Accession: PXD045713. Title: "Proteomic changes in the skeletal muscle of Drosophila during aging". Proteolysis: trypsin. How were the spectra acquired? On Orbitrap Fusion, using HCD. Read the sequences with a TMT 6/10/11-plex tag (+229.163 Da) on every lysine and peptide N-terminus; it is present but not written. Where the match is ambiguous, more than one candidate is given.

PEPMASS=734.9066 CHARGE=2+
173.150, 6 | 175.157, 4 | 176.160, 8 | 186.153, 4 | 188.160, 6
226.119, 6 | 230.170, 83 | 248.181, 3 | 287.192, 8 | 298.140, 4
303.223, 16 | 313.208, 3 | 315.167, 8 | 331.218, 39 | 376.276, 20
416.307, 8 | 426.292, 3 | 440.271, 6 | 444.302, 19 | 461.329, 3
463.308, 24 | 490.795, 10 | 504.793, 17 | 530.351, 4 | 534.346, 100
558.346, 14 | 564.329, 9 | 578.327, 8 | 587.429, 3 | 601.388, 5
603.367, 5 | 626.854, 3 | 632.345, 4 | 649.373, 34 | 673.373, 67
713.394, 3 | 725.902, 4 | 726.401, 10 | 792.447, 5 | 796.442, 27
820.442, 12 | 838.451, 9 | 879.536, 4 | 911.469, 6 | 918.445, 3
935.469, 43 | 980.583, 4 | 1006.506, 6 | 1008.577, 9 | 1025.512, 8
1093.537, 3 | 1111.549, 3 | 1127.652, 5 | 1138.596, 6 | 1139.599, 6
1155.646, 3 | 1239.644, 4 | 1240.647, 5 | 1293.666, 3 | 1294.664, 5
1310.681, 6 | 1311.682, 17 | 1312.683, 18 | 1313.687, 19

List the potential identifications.
TLNDFDASK
P(correct): 99%
Runners-up: none in contention

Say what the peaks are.
376.28: y1, 463.31: y2, 534.35: y3, 649.37: y4, 796.44: y5, 911.47: y6, 1025.51: y7, 1138.60: y8, 331.22: b1, 444.30: b2, 558.35: b3, 673.37: b4, 820.44: b5, 935.47: b6, 1006.51: b7, 1093.54: b8, 632.35: y4-NH3, 426.29: b2-H2O, 918.45: b6-NH3, 303.22: a1, 416.31: a2, 530.35: a3, 792.45: a5, 725.90: p-H2O²⁺, 726.40: p-NH3²⁺, 230.17: tag ion, 1139.60: y8 13C

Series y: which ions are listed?
y1, y2, y3, y4, y5, y6, y7 and y8.

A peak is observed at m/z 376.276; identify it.
The peak at m/z 376.276 comes from y1, that is, the last residue (K), charge 1+.

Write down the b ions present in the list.
b1, b2, b3, b4, b5, b6, b7 and b8.